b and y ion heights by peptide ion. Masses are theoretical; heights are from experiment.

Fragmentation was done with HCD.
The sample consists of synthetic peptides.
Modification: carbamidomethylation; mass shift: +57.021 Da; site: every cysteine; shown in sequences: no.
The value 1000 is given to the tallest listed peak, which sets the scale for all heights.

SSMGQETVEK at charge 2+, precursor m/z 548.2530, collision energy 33
(147.113,150) (y1+)
(175.071,200) (b2+)
(276.155,130) (y2+)
(363.133,20) (b4+)
(367.190,10) (y6++)
(375.224,110) (y3+)
(461.221,50) (y8++)
(476.271,150) (y4+)
(605.314,170) (y5+)
(733.373,120) (y6+)
(790.394,1000) (y7+)
(921.435,360) (y8+)
(1008.467,30) (y9+)

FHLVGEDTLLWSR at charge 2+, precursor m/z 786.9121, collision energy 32
(175.119,40) (y1+)
(262.151,30) (y2+)
(285.135,1000) (b2+)
(398.219,640) (b3+)
(448.230,50) (y3+)
(497.287,70) (b4+)
(554.309,20) (b5+)
(561.314,30) (y4+)
(674.398,20) (y5+)
(683.351,10) (b6+)
(713.378,150) (y12++)
(775.446,150) (y6+)
(798.378,10) (b7+)
(890.473,90) (y7+)
(1012.510,10) (b9+)
(1019.516,70) (y8+)
(1076.537,610) (y9+)
(1125.594,20) (b10+)
(1175.605,580) (y10+)
(1288.690,620) (y11+)

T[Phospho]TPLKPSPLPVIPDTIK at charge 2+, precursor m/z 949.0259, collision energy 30
(147.113,30) (y1+)
(260.197,20) (y2+)
(361.245,60) (y3+)
(573.324,350) (y5+)
(686.408,50) (y6+)
(702.927,130) (y13++)
(785.477,10) (y7+)
(807.995,270) (y15++)
(858.519,80) (y16++)
(882.529,140) (y8+)
(1092.666,90) (y10+)
(1179.698,40) (y11+)
(1276.751,1000) (y12+)
(1324.728,10) (b12+)
(1404.846,50) (y13+)
(1517.930,30) (y14+)

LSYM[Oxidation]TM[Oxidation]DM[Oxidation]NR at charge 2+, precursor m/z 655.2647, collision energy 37
(175.119,280) (y1+)
(201.123,420) (b2+)
(289.162,300) (y2+)
(349.633,40) (y5++)
(364.187,120) (b3+)
(400.157,100) (y6++)
(436.197,600) (y3+)
(473.675,180) (y7++)
(511.222,60) (b4+)
(551.224,620) (y4+)
(555.207,60) (y8++)
(698.260,500) (y5+)
(799.307,1000) (y6+)
(946.343,260) (y7+)
(1109.406,40) (y8+)
(1196.438,40) (y9+)

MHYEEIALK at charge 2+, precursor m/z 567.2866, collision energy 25
(147.113,140) (y1+)
(260.197,80) (y2+)
(269.107,970) (b2+)
(331.234,60) (y3+)
(432.170,130) (b3+)
(437.692,20) (b7++)
(444.318,60) (y4+)
(501.766,740) (y8++)
(561.213,30) (b4+)
(573.361,50) (y5+)
(690.255,60) (b5+)
(702.403,160) (y6+)
(803.339,60) (b6+)
(865.467,1000) (y7+)
(874.376,150) (b7+)
(987.460,70) (b8+)
(1002.525,120) (y8+)

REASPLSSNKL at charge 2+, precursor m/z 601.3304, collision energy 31
(260.197,323) (y2+)
(271.140,65) (b5++)
(357.188,32) (b3+)
(371.198,32) (b7++)
(374.240,97) (y3+)
(444.220,419) (b4+)
(461.272,97) (y4+)
(548.304,65) (y5+)
(654.357,839) (b6+)
(741.389,742) (b7+)
(758.441,65) (y7+)
(828.421,581) (b8+)
(942.464,1000) (b9+)

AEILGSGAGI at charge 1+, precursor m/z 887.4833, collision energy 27
(201.087,180) (b2+)
(314.171,1000) (b3+)
(404.214,270) (y5+)
(461.235,920) (y6+)
(571.309,440) (b6+)
(574.320,490) (y7+)
(628.330,320) (b7+)
(699.367,750) (b8+)
(756.389,430) (b9+)